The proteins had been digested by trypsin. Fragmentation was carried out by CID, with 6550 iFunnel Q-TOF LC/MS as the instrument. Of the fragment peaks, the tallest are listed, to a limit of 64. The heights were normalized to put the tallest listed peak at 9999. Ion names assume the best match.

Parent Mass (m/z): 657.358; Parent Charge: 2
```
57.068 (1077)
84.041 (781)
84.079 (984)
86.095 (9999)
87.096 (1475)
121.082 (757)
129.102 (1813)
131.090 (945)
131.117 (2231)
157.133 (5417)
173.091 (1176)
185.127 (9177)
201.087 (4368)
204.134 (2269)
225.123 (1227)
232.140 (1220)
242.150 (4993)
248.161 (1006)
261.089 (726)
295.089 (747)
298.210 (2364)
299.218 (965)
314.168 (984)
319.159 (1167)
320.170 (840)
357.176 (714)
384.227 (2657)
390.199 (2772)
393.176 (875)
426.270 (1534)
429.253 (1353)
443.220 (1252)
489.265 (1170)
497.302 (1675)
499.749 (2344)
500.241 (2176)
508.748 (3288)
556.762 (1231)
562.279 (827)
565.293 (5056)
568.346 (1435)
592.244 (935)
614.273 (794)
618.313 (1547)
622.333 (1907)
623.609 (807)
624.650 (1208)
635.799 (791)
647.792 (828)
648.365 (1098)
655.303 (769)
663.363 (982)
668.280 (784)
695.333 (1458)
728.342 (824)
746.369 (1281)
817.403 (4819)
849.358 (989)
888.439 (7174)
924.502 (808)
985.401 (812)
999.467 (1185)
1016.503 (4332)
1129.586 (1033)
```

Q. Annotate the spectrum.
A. 204.134 [y2]; 319.159 [y3]; 390.199 [y4]; 489.265 [y5]; 618.313 [y6]; 746.369 [y7]; 817.403 [y8]; 888.439 [y9]; 1016.503 [y10]; 508.748 [y10 2+]; 1129.586 [y11]; 565.293 [y11 2+]; 185.127 [b2]; 298.210 [b3]; 426.270 [b4]; 497.302 [b5]; 568.346 [b6]; 924.502 [b9]; 129.102 [y1-H2O]; 999.467 [y10-NH3]; 499.749 [y10-H2O 2+]; 500.241 [y10-NH3 2+]; 157.133 [a2]; 242.150 [internal-IQ]; 357.176 [internal-QEV]; 84.079 [imm. K-NH3]; 86.095 [imm. L/I]

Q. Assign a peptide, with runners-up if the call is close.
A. AIIQAAQEVADGK, 0.99